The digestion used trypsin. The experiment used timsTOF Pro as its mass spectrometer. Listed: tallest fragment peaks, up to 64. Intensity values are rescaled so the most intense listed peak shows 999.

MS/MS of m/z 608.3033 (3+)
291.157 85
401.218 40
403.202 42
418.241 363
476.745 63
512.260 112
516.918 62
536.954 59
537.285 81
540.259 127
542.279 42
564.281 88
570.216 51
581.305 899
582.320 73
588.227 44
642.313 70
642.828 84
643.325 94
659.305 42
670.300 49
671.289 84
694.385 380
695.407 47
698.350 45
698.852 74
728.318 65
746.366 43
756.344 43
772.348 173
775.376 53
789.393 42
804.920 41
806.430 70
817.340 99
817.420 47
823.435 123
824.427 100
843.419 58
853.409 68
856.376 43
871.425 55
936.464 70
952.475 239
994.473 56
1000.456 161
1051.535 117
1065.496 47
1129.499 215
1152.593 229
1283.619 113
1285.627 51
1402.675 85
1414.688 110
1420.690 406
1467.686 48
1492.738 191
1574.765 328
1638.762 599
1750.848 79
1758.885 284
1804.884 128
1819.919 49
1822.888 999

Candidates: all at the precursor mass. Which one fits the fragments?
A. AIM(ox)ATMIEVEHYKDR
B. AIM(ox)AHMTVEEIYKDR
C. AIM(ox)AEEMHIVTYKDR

AIM(ox)AHMTVEEIYKDR, choice B. b and y ions matched: 7 for A, 21 for B and 7 for C.

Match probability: 0.99
Labelled peaks: [(418.24, "y3"), (581.31, "y4"), (291.16, "y4 2+"), (694.39, "y5"), (823.44, "y6"), (952.48, "y7"), (476.75, "y7 2+"), (1051.54, "y8"), (1152.59, "y9"), (1283.62, "y10"), (642.31, "y10 2+"), (1420.69, "y11"), (746.37, "y12 2+"), (1638.76, "y13"), (403.20, "b4"), (540.26, "b5"), (671.29, "b6"), (772.35, "b7"), (871.43, "b8"), (1000.46, "b9"), (1129.50, "b10"), (401.22, "y3-NH3"), (564.28, "y4-NH3"), (1402.68, "y11-H2O"), (1574.77, "y13-CH4SO"), (853.41, "b8-H2O"), (936.46, "b9-CH4SO"), (843.42, "a8"), (1822.89, "p")]